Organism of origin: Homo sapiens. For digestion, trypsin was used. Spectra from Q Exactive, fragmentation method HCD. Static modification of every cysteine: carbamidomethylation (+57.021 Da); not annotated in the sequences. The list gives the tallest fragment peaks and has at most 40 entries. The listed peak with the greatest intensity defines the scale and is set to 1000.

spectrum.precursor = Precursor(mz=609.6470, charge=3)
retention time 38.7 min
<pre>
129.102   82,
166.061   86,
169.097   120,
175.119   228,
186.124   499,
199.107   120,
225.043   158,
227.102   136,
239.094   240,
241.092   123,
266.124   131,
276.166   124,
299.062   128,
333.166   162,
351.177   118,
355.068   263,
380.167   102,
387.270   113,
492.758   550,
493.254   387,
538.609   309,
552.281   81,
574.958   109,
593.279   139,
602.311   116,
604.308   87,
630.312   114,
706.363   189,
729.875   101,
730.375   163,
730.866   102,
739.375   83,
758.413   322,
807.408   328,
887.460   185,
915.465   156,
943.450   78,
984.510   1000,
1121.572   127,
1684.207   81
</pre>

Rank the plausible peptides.
NVHQNIHPENQELVR
Confidence: 99%

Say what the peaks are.
y1 175.119
a2 186.124
PE-CO internal 199.107
PE internal 227.102
HQ internal 266.124
b3-H2O 333.166
b3 351.177
HQN internal 380.167
y3 387.270
y8^2+ 492.758
HQNI internal 493.254
y13^3+ 538.609
y9-H2O^2+ 552.281
b5 593.279
b6 706.363
y12-H2O^2+ 729.875
y12-H2O^2+ isotope 730.375
y6 758.413
y13^2+ 807.408
y7 887.460
y8 984.510
y9 1121.572